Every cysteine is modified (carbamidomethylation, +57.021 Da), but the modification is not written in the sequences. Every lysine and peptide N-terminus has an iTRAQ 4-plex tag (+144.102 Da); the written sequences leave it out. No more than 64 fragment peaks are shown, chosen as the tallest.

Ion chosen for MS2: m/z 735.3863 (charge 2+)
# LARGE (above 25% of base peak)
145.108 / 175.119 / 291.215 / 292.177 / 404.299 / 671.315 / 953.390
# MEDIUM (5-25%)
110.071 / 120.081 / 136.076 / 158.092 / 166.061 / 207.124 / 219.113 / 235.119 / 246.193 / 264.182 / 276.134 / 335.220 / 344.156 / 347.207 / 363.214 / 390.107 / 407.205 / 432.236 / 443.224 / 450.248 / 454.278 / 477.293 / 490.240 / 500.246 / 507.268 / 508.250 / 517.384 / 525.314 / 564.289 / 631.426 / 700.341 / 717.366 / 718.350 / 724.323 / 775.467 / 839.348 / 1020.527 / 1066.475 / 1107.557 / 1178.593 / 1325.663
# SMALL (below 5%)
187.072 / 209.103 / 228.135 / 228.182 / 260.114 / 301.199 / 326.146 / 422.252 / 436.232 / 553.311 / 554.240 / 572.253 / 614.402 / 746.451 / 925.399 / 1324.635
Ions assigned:
* 291.22 = y_1
* 145.11 = intact tag
* 404.30 = y_2
* 292.18 = b_1
* 953.39 = b_8
* 839.35 = b_7
* 631.43 = y_4
* 264.18 = a_1
* 1178.59 = y_10
* 432.24 = b_3-H2O
* 517.38 = y_3
* 1066.48 = b_9
* 450.25 = b_3
* 564.29 = b_5
* 1107.56 = y_9
* 1020.53 = y_8
* 363.21 = b_2
* 507.27 = b_4
* 120.08 = immonium F
* 724.32 = b_6
* 390.11 = CDN internal
* 335.22 = a_2
* 422.25 = a_3
* 746.45 = y_5
* 925.40 = a_8
* 228.14 = NL internal
* 614.40 = y_4-NH3
Likeliest peptide: FASGGCDNLIK (confidence 99%)
Modified residues: only the fixed ones | Chemical formula: C58[13C]6H104N16[15N]2O19S | Theoretical neutral mass: 1468.7588 Da | Precursor error: -0.5 ppm | Backbone bonds with an ion: 10 of 10 | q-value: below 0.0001

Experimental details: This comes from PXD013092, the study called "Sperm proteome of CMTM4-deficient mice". The biological material was derived from Mus musculus. Recorded for this sample: material: sperm; itraq mix: Cmtm4 knockout and wild type. Enzyme: trypsin. MS instrument: Q Exactive.